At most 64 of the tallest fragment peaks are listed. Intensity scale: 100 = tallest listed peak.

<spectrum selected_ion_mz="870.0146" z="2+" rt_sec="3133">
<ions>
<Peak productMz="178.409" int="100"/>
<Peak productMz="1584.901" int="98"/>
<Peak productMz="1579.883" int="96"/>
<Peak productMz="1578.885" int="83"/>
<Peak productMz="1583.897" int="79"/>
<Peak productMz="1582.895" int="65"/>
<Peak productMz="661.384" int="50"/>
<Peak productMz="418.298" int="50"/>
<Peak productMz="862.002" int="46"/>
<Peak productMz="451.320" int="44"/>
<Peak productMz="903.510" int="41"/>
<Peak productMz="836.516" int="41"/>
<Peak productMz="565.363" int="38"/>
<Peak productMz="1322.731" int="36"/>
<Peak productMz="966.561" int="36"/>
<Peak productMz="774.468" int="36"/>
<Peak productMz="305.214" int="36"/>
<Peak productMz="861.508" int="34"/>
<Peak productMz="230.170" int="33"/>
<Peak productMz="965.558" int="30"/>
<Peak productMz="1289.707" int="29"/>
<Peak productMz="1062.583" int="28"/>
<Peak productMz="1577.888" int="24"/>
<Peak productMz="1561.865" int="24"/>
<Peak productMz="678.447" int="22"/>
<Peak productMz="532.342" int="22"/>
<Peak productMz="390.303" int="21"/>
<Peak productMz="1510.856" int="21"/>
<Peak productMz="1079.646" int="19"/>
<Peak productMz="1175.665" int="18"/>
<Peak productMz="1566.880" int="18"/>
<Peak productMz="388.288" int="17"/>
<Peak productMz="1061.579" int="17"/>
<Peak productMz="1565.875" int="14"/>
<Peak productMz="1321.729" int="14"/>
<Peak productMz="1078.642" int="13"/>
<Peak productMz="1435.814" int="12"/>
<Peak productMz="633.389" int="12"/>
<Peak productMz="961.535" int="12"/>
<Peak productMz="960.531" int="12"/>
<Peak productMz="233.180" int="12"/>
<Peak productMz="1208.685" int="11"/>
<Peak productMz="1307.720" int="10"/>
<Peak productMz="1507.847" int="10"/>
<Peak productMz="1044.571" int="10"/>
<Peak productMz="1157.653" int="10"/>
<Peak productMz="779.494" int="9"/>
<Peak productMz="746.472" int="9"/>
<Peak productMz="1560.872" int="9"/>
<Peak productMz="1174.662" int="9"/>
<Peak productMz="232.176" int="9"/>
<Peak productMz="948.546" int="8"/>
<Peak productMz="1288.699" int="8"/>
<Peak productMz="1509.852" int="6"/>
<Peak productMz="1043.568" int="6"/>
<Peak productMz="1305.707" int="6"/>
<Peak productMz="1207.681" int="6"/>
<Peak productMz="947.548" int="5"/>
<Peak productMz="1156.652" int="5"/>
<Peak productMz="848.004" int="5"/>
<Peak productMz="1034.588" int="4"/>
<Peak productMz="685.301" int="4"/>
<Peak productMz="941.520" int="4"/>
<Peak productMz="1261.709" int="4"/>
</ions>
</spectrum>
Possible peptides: {"(+304.21)-LNEIEGTLNK(+304.21)": "99%"}
Mass error: +1.4 ppm; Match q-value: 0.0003; Neutral mass: 1738.015 Da; Order taken from the database: none
Fragment annotation: 305.21 [cleaved tag], 390.30 [a(1)], 418.30 [b(1)], 451.32 [y(1)], 532.34 [b(2)], 565.36 [y(2)], 633.39 [a(3)], 661.38 [b(3)], 678.45 [y(3)], 746.47 [a(4)], 774.47 [b(4)], 779.49 [y(4)], 836.52 [y(5)], 903.51 [b(5)], 947.55 [y(6)-H2O], 960.53 [b(6)], 961.54 [b(6) isotope], 965.56 [y(6)], 966.56 [y(6) isotope], 1043.57 [b(7)-H2O], 1061.58 [b(7)], 1078.64 [y(7)], 1156.65 [b(8)-H2O], 1174.66 [b(8)], 1207.68 [y(8)], 1288.70 [b(9)], 1321.73 [y(9)]

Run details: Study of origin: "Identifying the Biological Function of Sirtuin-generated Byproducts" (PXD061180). Taxonomy: Homo sapiens. Experimental condition: strain: HCT116; material: cell lysate; extract: soluble fraction after 48-58 °C heat gradient; multiplexed treatments: water control, O-acetyl-ADP-ribose, ADP-ribose, nicotinamide, NAD, AMP (1 mM each). The digestion used trypsin. Spectra from Orbitrap Fusion Lumos, fragmentation method HCD.